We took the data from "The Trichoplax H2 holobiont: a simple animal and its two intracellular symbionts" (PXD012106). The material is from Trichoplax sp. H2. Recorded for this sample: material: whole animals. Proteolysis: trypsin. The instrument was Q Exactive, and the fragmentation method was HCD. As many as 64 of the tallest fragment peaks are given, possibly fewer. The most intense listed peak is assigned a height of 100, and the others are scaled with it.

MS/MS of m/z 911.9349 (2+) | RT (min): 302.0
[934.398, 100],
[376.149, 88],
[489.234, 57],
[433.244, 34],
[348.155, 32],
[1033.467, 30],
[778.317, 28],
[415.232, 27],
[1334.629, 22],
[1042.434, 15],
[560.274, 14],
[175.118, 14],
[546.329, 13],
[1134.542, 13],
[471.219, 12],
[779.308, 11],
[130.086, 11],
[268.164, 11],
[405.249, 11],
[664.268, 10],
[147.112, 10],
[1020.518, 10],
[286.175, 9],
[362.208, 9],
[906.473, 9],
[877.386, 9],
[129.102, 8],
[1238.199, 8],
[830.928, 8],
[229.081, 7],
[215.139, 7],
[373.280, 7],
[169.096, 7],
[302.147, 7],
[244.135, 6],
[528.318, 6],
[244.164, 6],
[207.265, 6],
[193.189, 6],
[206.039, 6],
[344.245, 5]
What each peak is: 129.102 [y_1-H2O], 130.086 [y_1-NH3], 147.112 [y_1], 215.139 [TL internal], 229.081 [b_2], 348.155 [a_3], 373.280 [y_3], 376.149 [b_3], 471.219 [b_4-H2O], 489.234 [b_4], 560.274 [b_5], 906.473 [y_8], 1020.518 [y_9], 1134.542 [y_10], 1334.629 [y_12]
Hits:
1. [Acetyl]-ADFLAENNSC[Carbamidomethyl]GQTLLK [99%]
PTMs: acetylation on the N-terminus and carbamidomethylation on C10
Chemical formula: C77H123N21O28S
Calculated mass: 1821.8567 Da
Precursor mass error: -0.8 ppm
Backbone bonds with an ion: 9 of 15
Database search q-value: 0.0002
Source protein: WASH complex subunit strumpellin (TRIADDRAFT_27621, B3S1C5)
Observed mass: 1821.855 Da
Residues whose order the peaks leave open: A1-D2, S9-T13